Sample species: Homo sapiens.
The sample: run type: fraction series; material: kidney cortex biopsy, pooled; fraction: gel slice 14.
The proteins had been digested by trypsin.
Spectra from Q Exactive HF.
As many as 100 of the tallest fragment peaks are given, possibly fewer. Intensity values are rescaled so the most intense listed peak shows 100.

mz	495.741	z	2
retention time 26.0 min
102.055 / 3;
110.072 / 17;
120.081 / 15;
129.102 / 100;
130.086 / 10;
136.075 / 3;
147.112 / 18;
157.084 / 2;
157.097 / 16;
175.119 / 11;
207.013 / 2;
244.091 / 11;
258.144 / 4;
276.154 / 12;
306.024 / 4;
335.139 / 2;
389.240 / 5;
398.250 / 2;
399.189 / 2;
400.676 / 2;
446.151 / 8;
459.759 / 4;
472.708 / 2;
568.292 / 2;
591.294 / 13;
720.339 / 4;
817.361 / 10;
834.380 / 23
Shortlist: {"GVNESDIEK": "almost certain, 99%"}
Monoisotopic mass: 989.4666 Da | Cleavages seen: 6 of 8 | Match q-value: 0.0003 | Source protein: Tubulointerstitial nephritis antigen (TINAG, Q9UJW2) | Location: 453-461 | Taxon: Homo sapiens | Order not shown by the fragments: G1-V2, S5-D6
What each peak is: 102.055 is imm. E, 129.102 is a2, 130.086 is y1-NH3, 147.112 is y1, 157.097 is b2, 244.091 is internal NE, 258.144 is y2-H2O, 276.154 is y2, 389.240 is y3, 446.151 is internal NESD, 591.294 is y5, 720.339 is y6, 817.361 is y7-NH3, 834.380 is y7